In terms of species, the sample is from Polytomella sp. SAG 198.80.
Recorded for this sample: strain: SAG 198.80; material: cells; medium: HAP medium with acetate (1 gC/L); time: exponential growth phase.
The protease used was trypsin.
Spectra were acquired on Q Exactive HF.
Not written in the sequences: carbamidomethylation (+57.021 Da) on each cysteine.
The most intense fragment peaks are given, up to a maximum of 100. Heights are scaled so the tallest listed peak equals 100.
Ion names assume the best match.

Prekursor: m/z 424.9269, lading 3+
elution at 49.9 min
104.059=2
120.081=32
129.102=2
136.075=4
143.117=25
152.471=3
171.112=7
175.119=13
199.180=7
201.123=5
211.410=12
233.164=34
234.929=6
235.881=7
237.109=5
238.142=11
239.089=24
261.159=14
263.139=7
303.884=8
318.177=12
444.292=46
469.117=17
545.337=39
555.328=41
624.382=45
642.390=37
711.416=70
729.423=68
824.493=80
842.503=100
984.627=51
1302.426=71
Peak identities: 120.081 (F immonium); 143.117 (a2); 171.112 (b2); 175.119 (y1); 201.123 (IS internal); 233.164 (LF-CO internal); 261.159 (LF internal); 318.177 (b3); 444.292 (y4); 545.337 (y5); 624.382 (y6-H2O); 642.390 (y6); 711.416 (y7-H2O); 729.423 (y7); 824.493 (y8-H2O); 842.503 (y8)
Proposed peptide: GLFIISPTGVLR
Reliability: 99%
Modifications: none; Theoretical neutral mass: 1271.7602 Da; Explained intensity: 69%; Cleavages seen: 8 of 11; Protein match: Peroxiredoxin (PPAR00522_LOCUS22015, A0A7S0YR55); Protein positions: 129-140